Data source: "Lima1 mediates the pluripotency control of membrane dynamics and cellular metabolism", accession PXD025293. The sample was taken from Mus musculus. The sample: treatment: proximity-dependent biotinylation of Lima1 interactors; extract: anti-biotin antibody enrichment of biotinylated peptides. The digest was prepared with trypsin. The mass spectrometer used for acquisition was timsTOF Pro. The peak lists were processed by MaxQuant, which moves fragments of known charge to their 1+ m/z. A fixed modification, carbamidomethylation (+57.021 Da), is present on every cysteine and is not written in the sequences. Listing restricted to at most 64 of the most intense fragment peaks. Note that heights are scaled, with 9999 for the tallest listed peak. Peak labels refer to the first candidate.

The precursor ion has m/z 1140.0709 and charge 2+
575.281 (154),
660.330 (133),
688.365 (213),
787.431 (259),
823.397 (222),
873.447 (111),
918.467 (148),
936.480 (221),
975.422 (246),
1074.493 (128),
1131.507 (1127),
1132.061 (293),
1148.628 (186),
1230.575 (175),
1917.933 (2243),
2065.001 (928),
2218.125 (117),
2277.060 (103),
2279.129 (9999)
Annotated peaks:
* 975.422 = y8+
* 1074.493 = y9+
* 1131.507 = y10+
* 1230.575 = y11+
* 1917.933 = y17+
* 2065.001 = y18+
* 660.330 = b6+
* 823.397 = b7+
* 936.480 = b8+
* 1148.628 = b10+
* 918.467 = b8-H2O+
* 2279.129 = prec+
* 575.281 = PNSYL internal
* 688.365 = PNSYLL internal
Plausible peptides:
1. TLFPNSYLLVGVCSDDLTHK (prob. 0.90)
Mods: only the fixed ones | Share of listed intensity explained: 95% | Backbone bonds with an ion: 9 of 19 | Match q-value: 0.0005 | Taxon: Mus musculus | Order not fixed by the main ion series: T1-L2, P4-S6, C13-K20